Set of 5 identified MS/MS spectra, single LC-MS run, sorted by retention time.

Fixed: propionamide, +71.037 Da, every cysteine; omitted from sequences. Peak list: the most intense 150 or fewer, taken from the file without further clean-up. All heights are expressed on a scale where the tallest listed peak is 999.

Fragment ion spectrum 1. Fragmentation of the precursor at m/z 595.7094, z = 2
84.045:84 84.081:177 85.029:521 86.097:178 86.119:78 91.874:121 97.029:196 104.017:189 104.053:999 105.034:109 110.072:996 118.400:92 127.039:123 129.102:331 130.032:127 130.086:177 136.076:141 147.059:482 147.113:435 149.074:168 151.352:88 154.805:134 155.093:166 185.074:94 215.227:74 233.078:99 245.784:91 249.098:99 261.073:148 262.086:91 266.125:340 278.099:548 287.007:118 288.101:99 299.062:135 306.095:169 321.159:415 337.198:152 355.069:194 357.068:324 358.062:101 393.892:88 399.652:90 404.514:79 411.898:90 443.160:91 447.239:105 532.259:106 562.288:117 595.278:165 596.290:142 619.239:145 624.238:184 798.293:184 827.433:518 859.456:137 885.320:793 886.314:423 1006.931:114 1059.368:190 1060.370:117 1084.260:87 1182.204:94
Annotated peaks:
147.113,y1
321.159,y2
624.238,y4
798.293,y5
399.652,y5++
885.320,y6
443.160,y6++
1059.368,y7
306.095,b2
129.102,y1-H2O
130.086,y1-NH3
278.099,a2
84.045,immonium E-H2O
84.081,immonium K-NH3
104.053,immonium M
1060.370,y7 M+1
Proposed sequence: MCSCCECK
Posterior probability: 99%
Matched intensity: 37%
Bonds covered: 6 of 7
Neutral mass: 1189.404 Da

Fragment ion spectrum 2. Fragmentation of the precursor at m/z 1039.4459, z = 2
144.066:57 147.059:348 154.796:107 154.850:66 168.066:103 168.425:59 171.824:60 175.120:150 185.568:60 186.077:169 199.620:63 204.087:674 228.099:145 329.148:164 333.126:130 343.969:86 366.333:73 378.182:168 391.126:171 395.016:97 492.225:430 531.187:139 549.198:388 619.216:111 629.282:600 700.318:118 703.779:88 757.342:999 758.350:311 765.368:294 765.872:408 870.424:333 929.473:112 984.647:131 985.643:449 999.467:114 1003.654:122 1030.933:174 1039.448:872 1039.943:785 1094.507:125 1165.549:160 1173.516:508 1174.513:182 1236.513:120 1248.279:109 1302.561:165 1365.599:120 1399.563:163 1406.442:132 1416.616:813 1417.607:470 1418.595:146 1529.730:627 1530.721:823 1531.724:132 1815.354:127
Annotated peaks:
378.182,y3
492.225,y4
629.282,y5
700.318,y6
757.342,y7
870.424,y8
999.467,y9
1173.516,y10
1302.561,y11
1416.616,y12
333.126,b3
549.198,b5
1399.563,y12-NH3
531.187,b5-H2O
1030.933,precursor-NH3++
1039.448,precursor++
391.126,CTD internal
758.350,y7 M+1
1039.943,precursor++ M+1
1174.513,y10 M+1
1417.607,y12 M+1
Proposed sequence: TGCTDINECEIGAHNCGK
Posterior probability: 99%
Matched intensity: 54%
Bonds covered: 12 of 17
Neutral mass: 2076.877 Da

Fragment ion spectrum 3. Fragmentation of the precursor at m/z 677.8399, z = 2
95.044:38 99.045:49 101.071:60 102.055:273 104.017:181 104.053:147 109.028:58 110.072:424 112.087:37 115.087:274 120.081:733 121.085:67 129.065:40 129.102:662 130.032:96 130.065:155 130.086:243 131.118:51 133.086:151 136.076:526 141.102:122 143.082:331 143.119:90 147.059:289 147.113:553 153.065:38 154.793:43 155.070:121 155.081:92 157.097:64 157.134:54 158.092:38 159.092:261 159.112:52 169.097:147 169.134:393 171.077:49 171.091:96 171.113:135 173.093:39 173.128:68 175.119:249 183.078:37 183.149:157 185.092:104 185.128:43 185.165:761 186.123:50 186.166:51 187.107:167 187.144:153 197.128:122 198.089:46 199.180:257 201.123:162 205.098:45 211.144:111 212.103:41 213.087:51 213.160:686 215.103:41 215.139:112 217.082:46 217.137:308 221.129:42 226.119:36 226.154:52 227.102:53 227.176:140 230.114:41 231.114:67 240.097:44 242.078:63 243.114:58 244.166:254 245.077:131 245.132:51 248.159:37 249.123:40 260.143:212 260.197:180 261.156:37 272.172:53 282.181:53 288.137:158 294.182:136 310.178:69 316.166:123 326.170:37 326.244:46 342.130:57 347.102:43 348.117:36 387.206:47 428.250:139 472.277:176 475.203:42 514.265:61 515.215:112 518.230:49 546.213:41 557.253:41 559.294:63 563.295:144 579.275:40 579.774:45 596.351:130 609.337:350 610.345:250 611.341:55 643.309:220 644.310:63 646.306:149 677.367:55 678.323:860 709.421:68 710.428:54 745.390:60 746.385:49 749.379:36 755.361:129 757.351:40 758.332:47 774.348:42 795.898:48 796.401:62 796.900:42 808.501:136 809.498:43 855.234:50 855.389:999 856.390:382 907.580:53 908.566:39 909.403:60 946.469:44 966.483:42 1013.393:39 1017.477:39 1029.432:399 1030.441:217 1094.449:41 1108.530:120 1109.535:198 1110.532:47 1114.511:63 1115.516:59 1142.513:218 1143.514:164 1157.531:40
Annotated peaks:
147.113,y1
310.178,y2
514.265,y4
643.309,y5
758.332,y6
855.389,y7
1029.432,y8
515.215,y8++
1142.513,y9
213.160,b2
326.244,b3
129.102,y1-H2O
130.086,y1-NH3
185.165,a2
342.130,PDE internal
387.206,VIC internal
102.055,immonium E
120.081,immonium F
136.076,immonium Y
121.085,immonium F M+1
186.166,a2 M+1
644.310,y5 M+1
856.390,y7 M+1
1030.441,y8 M+1
1143.514,y9 M+1
Proposed sequence: LVICPDEGFYK
Posterior probability: 99%
Matched intensity: 37%
Bonds covered: 8 of 10
Neutral mass: 1353.665 Da

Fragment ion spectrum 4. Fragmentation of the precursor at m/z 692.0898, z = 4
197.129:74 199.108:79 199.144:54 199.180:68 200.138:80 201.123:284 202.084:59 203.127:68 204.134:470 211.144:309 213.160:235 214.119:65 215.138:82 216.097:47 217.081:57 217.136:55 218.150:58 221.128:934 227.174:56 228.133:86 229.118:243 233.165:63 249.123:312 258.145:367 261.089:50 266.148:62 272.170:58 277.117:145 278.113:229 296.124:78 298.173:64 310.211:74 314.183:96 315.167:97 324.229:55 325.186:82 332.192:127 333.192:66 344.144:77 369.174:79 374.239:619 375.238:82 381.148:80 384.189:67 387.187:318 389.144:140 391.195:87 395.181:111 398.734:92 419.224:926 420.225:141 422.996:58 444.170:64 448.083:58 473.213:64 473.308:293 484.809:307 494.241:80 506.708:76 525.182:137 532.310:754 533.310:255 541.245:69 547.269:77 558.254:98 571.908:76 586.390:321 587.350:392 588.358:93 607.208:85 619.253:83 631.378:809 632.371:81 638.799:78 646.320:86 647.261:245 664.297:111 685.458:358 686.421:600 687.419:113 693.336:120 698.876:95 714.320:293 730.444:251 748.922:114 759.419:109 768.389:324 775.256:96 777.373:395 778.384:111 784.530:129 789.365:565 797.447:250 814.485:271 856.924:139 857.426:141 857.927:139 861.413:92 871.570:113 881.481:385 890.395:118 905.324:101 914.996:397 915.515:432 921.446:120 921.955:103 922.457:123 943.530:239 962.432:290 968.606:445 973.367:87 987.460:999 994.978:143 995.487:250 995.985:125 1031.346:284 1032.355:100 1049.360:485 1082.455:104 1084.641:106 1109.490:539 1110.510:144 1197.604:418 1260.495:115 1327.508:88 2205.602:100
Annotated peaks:
204.134,y2
332.192,y3
419.224,y4
532.310,y5
631.378,y6
730.444,y7
1084.641,y11
856.924,y16++
921.446,y17++
994.978,y18++
258.145,b3
387.187,b4
664.297,b6
777.373,b7
1110.510,b10
314.183,y3-H2O
315.167,y3-NH3
369.174,b4-H2O
647.261,b6-NH3
310.211,PLV internal
391.195,YNI internal
420.225,y4 M+1
533.310,y5 M+1
857.426,y16++ M+1
857.927,y16++ M+2
921.955,y17++ M+1
922.457,y17++ M+2
995.487,y18++ M+1
995.985,y18++ M+2
Proposed sequence: SAVEYNIFEGMECHGSPLVVISQGK
Posterior probability: 99%
Matched intensity: 29%
Bonds covered: 14 of 24
Neutral mass: 2764.330 Da
Likely also present: TFYGLHQDFPSVVLVGLGK, 3+, precursor 693.04. Ions: b2 249.123, y4 374.239, y5 473.308, y6 586.390, y7 685.458, y8 784.530, b8 962.432

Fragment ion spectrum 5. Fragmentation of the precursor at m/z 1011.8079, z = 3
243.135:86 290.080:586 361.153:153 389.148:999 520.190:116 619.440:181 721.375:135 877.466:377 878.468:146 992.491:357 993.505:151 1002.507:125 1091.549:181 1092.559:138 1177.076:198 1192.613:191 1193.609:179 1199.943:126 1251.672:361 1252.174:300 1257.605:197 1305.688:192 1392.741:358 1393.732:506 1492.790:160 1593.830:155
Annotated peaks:
721.375,y5
877.466,y7
992.491,y8
1192.613,y10
1305.688,y11
1257.605,y22++
290.080,b2
389.148,b3
520.190,b4
361.153,a3
243.135,IE internal
878.468,y7 M+1
1193.609,y10 M+1
Proposed sequence: CDVMYGIEDTQDTVSLTVDGVVFHYR
Posterior probability: 90%
Matched intensity: 56%
Bonds covered: 8 of 25
Neutral mass: 3032.402 Da

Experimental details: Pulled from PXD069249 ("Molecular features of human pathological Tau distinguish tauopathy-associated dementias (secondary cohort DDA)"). The material is from Homo sapiens. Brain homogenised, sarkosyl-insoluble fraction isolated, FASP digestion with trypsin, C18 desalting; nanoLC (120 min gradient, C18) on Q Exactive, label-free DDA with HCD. Sample conditions: material: brain tissue, Brodmann area 39; extract: sarkosyl-insoluble fraction; clinical group: progressive supranuclear palsy. Proteolysis: trypsin. Instrument = Q Exactive HF; fragmentation = HCD.